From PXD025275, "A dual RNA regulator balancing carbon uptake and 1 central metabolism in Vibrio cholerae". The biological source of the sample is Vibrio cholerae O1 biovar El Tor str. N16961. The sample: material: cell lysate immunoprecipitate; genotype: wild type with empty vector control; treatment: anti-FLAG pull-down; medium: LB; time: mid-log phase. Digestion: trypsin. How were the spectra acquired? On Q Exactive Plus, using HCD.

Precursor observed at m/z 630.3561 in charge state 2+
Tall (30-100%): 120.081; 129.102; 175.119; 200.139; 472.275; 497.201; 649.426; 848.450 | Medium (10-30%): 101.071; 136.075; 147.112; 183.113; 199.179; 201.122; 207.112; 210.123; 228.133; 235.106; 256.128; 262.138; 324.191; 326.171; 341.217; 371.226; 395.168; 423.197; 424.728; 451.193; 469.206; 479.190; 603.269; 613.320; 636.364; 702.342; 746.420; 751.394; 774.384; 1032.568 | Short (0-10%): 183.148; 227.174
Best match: QVLAPN[Deamidated]GSFVVK
Estimated confidence: 0.98
Mods: deamidation on N6
Theoretical neutral mass: 1258.6921 Da
Intensity explained: 41%
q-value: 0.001
Source protein: Ribosomal RNA large subunit methyltransferase E (rlmE, Q9KU87)
Order not shown by the fragments: Q1-V2, G7-V11
Peaks accounted for: a1 (101.07) | Imm-F (120.08) | y1-H2O (129.10) | y1 (147.11) | a2 (200.14) | b2-H2O (210.12) | b2 (228.13) | b3-NH3 (324.19) | b3 (341.22) | y8 2+ (424.73) | y6 (636.36) | y7 (751.39) | y8 (848.45) | y10 (1032.57)